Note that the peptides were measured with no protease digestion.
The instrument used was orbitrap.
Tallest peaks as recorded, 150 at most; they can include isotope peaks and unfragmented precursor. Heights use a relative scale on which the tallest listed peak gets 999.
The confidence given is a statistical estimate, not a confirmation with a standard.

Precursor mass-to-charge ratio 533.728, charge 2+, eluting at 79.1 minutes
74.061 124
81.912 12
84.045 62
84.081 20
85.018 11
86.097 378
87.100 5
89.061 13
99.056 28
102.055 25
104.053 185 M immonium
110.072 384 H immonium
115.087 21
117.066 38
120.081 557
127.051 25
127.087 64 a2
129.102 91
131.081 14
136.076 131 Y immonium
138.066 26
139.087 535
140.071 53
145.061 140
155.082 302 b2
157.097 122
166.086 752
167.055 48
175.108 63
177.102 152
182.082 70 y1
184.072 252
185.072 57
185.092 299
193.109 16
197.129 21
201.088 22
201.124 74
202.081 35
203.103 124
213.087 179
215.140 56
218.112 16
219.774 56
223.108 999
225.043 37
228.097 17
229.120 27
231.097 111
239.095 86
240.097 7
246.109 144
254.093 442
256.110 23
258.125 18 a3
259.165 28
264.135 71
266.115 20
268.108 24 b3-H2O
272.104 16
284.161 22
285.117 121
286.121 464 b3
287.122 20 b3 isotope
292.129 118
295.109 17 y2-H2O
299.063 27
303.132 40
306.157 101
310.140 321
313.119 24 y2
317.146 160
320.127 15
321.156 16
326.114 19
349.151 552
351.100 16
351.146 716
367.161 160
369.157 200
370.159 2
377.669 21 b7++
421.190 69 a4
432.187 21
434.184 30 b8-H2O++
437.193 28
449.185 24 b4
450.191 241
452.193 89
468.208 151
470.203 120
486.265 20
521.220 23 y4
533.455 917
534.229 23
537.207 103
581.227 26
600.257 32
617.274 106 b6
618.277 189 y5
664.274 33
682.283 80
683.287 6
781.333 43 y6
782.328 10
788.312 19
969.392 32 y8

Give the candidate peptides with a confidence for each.
PGMYPAHMY
P(correct): 0.99
Also possible: none in contention

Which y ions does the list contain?
y1, y2, y4, y5, y6 and y8.